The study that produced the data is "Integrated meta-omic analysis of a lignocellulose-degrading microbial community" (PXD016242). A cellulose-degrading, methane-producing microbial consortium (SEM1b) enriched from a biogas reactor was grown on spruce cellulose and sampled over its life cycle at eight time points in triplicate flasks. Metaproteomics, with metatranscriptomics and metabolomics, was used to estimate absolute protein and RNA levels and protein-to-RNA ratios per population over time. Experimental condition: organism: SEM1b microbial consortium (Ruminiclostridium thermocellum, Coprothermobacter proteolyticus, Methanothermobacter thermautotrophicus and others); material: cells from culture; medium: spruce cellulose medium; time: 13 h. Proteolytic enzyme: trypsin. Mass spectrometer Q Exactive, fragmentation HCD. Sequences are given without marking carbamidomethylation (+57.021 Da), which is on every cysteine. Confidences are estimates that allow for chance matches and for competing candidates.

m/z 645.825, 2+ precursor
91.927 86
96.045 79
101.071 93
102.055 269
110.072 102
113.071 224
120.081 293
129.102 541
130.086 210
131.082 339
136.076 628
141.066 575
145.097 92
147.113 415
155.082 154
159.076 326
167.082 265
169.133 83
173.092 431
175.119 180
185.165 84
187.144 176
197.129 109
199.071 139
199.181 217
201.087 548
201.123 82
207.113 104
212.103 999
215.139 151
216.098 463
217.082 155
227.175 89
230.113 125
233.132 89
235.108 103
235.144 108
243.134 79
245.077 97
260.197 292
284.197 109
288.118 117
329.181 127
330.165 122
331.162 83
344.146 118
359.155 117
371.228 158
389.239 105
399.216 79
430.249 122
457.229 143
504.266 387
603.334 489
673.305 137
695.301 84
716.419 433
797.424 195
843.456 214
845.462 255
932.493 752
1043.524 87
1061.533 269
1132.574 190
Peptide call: GTAESEIVDEIK (confident, 99%)
Molecular formula: C54H91N13O23; Protein match: Isochorismatase hydrolase (Cthe_1178, A3DEN1); Residues: 124-135; Organism: Acetivibrio thermocellus; Precursor neutral mass: 1289.635 Da
Annotation:
ion	m/z
imm. E	102.055
y1-H2O	129.102
y1-NH3	130.086
a2	131.082
b2-H2O	141.066
internal TA-CO	145.097
y1	147.113
internal TA-H2O	155.082
b2	159.076
internal TA	173.092
internal ES-H2O	199.071
internal AE	201.087
b3-H2O	212.103
internal EI-CO	215.139
internal ES	217.082
b3	230.113
internal EI	243.134
internal DE	245.077
y2	260.197
internal AES	288.118
internal SEI	330.165
a4	331.162
internal VDE	344.146
b4	359.155
y3-H2O	371.228
y3	389.239
internal EIVD	457.229
y4	504.266
y5	603.334
y6	716.419
y7	845.462
y8	932.493
y9-H2O	1043.524
y9	1061.533
y10	1132.574